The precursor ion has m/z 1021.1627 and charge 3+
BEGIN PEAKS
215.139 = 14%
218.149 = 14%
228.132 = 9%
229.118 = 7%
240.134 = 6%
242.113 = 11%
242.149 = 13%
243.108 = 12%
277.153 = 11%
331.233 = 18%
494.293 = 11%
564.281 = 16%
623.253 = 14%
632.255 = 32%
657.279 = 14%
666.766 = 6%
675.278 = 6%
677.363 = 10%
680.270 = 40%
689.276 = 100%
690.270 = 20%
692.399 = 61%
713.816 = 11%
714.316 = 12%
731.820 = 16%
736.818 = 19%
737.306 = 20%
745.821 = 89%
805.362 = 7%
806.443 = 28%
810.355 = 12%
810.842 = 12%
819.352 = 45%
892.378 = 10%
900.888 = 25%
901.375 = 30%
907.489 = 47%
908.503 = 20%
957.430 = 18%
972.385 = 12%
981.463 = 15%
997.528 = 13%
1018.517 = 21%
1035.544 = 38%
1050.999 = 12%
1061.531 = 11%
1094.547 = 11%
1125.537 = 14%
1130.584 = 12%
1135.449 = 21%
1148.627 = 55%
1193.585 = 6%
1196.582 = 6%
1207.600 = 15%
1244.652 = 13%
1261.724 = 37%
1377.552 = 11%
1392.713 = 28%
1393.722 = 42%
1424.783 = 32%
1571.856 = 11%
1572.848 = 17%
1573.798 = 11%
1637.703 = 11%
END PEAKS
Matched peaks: 218.149 [y2 +AK], 331.233 [y3 +L], 494.293 [y4 +Y], 692.399 [y6 +PT], 806.443 [y7 +N], 907.489 [y8 +T], 1035.544 [y9 +Q], 1148.627 [y10 +L], 1261.724 [y11 +L], 1424.783 [y12 +Y], 1571.856 [y13 +F], 972.385 [b8], 1135.449 [b9 +Y], 632.255 [b10++ +Q], 1377.552 [b11 +N], 689.276 [b11++], 745.821 [b12++ +L], 1637.703 [b13 +F], 819.352 [b13++], 900.888 [b14++ +Y], 957.430 [b15++ +L], 1018.517 [y9-NH3], 623.253 [b10-H2O++], 680.270 [b11-H2O++], 736.818 [b12-H2O++], 737.306 [b12-NH3++], 810.355 [b13-H2O++], 810.842 [b13-NH3++], 892.378 [b14-NH3++], 228.132 [internal NL], 242.149 [internal LQ], 243.108 [internal QN], 277.153 [internal YL], 1572.848 [y13 isotope]
Suggested sequence: ESHDRM[+15.9949]EAYQNLFYLLQTNPTYLAK - firm
Mods: oxidation on M6 | Chemical formula: C137H205N35O43S | Calculated monoisotopic mass: 3060.4651 Da | Precursor mass error: +0.4 ppm | Intensity explained: 69% | Bond coverage: 15 of 24 | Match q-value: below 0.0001 | Source protein: Ras GTPase-activating-like protein IQGAP1 (DPMN_106592, A0A9D4K591) | Residues: 1086-1110 | Organism: Dreissena polymorpha | Precursor neutral mass: 3060.466 Da

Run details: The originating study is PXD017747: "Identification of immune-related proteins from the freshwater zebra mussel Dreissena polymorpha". The sample analysed here came from Dreissena polymorpha. Peptides were produced with trypsin as the protease. Measurements were performed with Q Exactive HF as the instrument.